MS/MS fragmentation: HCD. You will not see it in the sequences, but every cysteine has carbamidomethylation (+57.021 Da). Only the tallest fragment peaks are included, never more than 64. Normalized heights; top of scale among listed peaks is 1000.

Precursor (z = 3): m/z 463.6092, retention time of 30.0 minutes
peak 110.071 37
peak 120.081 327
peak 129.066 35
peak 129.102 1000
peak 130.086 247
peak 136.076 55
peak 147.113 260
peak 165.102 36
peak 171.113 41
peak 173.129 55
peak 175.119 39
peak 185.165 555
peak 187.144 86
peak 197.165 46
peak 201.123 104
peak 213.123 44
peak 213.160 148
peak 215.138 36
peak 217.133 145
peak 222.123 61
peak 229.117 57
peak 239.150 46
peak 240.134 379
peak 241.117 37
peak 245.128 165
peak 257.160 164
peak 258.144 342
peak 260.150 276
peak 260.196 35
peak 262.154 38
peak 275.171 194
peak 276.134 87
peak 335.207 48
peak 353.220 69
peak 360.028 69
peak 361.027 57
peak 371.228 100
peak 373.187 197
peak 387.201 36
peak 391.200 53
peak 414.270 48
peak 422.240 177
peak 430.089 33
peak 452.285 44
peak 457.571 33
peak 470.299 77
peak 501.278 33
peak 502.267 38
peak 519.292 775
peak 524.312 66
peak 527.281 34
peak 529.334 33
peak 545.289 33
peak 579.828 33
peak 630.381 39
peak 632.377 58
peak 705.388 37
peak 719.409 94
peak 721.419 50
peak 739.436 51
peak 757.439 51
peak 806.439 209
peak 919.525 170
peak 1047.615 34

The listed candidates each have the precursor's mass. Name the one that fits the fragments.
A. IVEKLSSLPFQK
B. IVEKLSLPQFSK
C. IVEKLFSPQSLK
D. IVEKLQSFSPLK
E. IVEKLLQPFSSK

Option A, IVEKLSSLPFQK.

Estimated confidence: high
Marked peaks:
m/z 120.08: F immonium
m/z 129.10: y(1)-18
m/z 130.09: y(1)-17
m/z 147.11: y(1)
m/z 173.13: internal LS-28
m/z 185.17: a(2)
m/z 201.12: internal LS
m/z 213.16: b(2)
m/z 217.13: internal PF-28
m/z 229.12: internal VE
m/z 245.13: internal PF
m/z 257.16: y(2)-18
m/z 258.14: y(2)-17
m/z 260.15: y(4)(2+)
m/z 275.17: y(2)
m/z 276.13: internal FQ
m/z 353.22: internal EKL-18
m/z 371.23: internal EKL
m/z 373.19: internal PFQ
m/z 422.24: y(3)
m/z 452.29: b(4)-18
m/z 470.30: b(4)
m/z 501.28: y(4)-18
m/z 502.27: y(4)-17
m/z 519.29: y(4)
m/z 524.31: y(9)(2+)
m/z 579.83: y(10)-18(2+)
m/z 632.38: y(5)
m/z 719.41: y(6)
m/z 739.44: b(7)-18
m/z 757.44: b(7)
m/z 806.44: y(7)
m/z 919.53: y(8)
m/z 1047.62: y(9)